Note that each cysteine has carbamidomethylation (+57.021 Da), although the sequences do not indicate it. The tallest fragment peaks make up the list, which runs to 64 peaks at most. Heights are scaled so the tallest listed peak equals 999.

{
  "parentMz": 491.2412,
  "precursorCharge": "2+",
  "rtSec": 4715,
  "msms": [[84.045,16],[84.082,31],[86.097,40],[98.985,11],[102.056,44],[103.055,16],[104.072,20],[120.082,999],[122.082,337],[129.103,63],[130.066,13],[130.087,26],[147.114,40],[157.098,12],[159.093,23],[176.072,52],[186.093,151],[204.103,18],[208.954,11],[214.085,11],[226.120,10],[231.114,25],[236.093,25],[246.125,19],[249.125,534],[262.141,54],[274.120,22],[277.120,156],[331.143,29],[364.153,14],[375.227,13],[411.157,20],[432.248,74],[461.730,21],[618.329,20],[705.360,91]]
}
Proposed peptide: FESWGLDK 99%
PTMs: none
Molecular formula: C46H64N10O14
Theoretical neutral mass: 980.4603 Da
Precursor error: +7.6 ppm
Backbone bonds with an ion: 6 of 7
Observed mass: 980.468 Da
Fragment ions: 120.082: imm(F), 249.125: a_2, 277.120: b_2, 705.360: y_6, 432.248: y_4, 129.103: y_1-H2O, 262.141: y_2, 102.056: imm(E), 147.114: y_1, 86.097: imm(L/I), 84.082: imm(K-NH3), 331.143: internal SWG, 130.087: y_1-NH3, 159.093: imm(W), 274.120: internal SW, 618.329: y_5, 246.125: internal SW-CO, 84.045: imm(E-H2O), 364.153: b_3, 375.227: y_3

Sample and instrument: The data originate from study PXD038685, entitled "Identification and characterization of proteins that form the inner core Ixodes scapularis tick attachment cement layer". The study covers Ixodes scapularis and Oryctolagus cuniculus. The peptides result from digestion with trypsin. Instrument used: Q Exactive HF.